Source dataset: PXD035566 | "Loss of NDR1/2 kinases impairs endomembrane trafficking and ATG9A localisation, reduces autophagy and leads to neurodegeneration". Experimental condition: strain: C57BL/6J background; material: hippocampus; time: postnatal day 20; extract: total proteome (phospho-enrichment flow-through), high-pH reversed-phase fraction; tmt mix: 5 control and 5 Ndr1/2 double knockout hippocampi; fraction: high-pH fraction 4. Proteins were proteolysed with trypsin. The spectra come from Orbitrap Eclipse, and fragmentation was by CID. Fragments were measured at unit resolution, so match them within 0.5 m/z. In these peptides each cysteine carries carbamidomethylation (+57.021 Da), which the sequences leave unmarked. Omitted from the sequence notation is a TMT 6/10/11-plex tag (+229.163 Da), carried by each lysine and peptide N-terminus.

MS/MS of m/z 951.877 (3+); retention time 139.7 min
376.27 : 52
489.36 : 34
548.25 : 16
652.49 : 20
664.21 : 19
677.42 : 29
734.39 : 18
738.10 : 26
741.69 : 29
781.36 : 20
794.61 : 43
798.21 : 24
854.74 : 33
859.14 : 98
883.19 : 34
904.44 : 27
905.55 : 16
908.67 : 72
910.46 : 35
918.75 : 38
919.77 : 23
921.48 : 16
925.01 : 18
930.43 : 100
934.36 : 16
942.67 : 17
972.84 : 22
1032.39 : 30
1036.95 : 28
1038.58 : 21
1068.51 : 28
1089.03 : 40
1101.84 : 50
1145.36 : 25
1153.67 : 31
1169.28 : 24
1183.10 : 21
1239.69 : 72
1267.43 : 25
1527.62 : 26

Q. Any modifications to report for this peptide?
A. No, there is none to report.

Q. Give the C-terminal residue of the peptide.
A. That is lysine (K).

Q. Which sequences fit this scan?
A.
1. KLQQELEFLEVQEEYIK (99%)

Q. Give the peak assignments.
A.
  376.27 y1
  489.36 y2
  652.49 y3
  664.21 b7^2
  738.10 b8^2
  781.36 y4
  794.61 b9^2
  859.14 b10^2
  908.67 b11^2
  910.46 y5
  972.84 b12^2
  1036.95 b13^2
  1038.58 y6
  1068.51 y15-18^2 or b5-17
  1101.84 b14^2
  1183.10 b15^2
  1239.69 b16^2